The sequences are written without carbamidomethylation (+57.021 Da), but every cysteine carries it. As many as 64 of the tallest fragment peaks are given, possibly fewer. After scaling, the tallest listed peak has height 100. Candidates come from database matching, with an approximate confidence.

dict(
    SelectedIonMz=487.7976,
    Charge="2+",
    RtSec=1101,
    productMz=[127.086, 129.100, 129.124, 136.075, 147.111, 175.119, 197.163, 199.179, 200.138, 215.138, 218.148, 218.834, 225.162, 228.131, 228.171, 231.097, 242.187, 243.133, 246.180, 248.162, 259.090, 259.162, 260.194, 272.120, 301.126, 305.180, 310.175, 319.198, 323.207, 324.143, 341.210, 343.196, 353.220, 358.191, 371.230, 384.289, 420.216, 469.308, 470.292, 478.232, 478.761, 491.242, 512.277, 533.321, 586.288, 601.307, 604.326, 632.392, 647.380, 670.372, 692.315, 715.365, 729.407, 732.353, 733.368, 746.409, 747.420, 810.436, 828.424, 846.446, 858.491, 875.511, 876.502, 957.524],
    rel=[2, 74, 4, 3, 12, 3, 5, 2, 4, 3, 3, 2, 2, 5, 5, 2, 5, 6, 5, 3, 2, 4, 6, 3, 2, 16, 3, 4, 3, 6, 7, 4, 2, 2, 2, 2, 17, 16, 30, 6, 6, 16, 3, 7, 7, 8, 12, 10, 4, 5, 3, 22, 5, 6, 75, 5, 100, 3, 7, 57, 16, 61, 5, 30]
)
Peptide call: VKDVLTTAK, probability 99%
PTMs: none
Elemental formula: C43H79N11O14
Calculated monoisotopic mass: 973.5808 Da
Share of listed intensity explained: 40%
Species: Drosophila melanogaster
Order not fixed by the main ion series: L5-T6
Ion assignments: 747.420 (y7) | 129.100 (y1-H2O) | 875.511 (y8) | 858.491 (y8-NH3) | 147.111 (y1) | 632.392 (y6) | 533.321 (y5) | 729.407 (y7-H2O) | 228.171 (b2) | 319.198 (y3) | 343.196 (b3) | 200.138 (y2-H2O) | 218.148 (y2)

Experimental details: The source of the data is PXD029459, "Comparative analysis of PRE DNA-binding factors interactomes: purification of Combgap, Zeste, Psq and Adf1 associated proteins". Organism(s): Drosophila melanogaster. The sample: strain: S2 cells; material: nuclear extract; extract: immunoprecipitation eluate. The protein sample was treated with trypsin for digestion. The instrument used was Orbitrap Fusion Lumos.